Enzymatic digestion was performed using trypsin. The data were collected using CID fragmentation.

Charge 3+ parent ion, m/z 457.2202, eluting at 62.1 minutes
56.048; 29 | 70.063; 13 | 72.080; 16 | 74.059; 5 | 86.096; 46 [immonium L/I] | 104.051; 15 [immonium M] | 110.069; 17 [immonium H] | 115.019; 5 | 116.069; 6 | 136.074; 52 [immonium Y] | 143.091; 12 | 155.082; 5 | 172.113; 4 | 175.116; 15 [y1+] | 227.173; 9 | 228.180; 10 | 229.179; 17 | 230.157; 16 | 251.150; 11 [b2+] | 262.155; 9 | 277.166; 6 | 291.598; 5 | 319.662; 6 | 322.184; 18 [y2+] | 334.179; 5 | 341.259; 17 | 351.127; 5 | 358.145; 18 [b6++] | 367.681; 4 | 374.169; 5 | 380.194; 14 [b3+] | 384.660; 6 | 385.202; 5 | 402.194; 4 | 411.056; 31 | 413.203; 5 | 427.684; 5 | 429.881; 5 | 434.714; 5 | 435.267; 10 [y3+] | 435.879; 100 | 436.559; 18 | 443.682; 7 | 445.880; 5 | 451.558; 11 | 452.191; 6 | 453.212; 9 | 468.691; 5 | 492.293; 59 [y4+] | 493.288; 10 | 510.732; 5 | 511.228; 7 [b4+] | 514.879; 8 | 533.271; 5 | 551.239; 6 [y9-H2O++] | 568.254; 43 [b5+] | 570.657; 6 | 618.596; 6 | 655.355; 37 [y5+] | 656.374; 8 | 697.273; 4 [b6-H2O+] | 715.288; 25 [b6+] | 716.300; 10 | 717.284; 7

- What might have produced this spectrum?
  #1 HIEMGM[+15.9949]YGIFR: near certain, 98%

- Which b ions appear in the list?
  b2, b3, b4, b5 and b6.

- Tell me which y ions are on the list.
  y1, y2, y3, y4 and y5.